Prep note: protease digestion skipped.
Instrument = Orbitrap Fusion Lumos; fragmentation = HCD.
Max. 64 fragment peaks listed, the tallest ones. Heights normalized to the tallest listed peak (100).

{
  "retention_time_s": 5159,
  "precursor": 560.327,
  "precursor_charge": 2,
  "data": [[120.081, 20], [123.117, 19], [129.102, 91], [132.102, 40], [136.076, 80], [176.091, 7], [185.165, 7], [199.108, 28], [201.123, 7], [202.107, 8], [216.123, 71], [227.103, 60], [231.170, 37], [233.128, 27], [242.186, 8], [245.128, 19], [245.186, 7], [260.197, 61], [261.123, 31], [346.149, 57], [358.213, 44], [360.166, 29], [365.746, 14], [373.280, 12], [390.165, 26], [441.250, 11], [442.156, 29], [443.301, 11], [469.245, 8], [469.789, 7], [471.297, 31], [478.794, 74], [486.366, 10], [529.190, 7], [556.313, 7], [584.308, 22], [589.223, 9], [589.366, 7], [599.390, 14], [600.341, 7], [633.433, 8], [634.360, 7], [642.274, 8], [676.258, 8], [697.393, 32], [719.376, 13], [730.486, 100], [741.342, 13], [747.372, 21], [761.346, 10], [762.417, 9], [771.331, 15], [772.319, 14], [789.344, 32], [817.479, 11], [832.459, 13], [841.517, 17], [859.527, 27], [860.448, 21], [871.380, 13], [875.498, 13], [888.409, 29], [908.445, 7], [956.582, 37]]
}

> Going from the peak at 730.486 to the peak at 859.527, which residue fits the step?
The difference is 129.041, which corresponds to glutamate (E), residue mass 129.043.

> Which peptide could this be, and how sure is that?
YPEPFLIKL (almost certain, 99%)

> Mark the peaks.
120.08	Imm-F
132.10	y1
136.08	Imm-Y
199.11	internal PE-CO
227.10	internal PE
233.13	a2
242.19	y2-H2O
245.13	internal PF
260.20	y2
261.12	b2
358.21	internal PFL
365.75	y6²⁺
373.28	y3
390.17	b3
469.79	y8-H2O²⁺
471.30	internal PFLI
478.79	y8²⁺
486.37	y4
584.31	internal PEPFL
599.39	internal PFLIK
633.43	y5
697.39	internal PEPFLI
719.38	a6
730.49	y6
747.37	b6
832.46	a7
841.52	y7-H2O
859.53	y7
860.45	b7
956.58	y8

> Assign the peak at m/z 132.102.
Assignment for m/z 132.102: y1, i.e. the last residue (L), charge 1+.

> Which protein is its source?
U2 snRNP-associated SURP motif-containing protein (U2SURP, O15042), residues 663 to 671.

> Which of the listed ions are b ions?
b2, b3, b6 and b7.

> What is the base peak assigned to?
The ion y6 accounts for m/z 730.486: the last 6 residues (PFLIKL), charge 1+.